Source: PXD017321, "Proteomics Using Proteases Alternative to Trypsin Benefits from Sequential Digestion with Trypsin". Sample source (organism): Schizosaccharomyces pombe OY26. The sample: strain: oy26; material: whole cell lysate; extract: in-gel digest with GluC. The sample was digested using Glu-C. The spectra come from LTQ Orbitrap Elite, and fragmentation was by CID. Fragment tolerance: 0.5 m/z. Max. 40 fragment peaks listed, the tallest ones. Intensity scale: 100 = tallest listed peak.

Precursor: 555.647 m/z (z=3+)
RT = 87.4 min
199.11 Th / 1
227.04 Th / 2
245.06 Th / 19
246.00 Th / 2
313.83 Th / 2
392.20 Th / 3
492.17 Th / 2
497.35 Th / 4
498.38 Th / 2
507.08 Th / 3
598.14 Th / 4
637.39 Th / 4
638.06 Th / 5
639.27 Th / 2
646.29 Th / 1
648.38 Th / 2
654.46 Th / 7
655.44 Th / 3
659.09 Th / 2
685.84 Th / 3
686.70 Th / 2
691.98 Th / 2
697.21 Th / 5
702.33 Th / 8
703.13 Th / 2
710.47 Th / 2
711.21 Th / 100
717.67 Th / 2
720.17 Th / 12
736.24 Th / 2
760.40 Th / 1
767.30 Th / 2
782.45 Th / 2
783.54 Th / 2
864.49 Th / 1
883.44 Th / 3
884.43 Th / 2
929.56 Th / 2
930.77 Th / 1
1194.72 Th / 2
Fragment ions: 245.06 y2, 392.20 y3, 736.24 y6, 883.44 y7, 720.17 y12^2, 654.46 b6, 929.56 b8, 711.21 b12^2, 497.35 y8-18^2, 655.44 b6+i, 884.43 y7+i
Peptide matches: {"LLKSLVQFKSEFPE": "99%"}
Mods: none | Calculated monoisotopic mass: 1663.9185 Da | Explained intensity: 69% | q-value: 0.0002 | Measured neutral mass: 1663.919 Da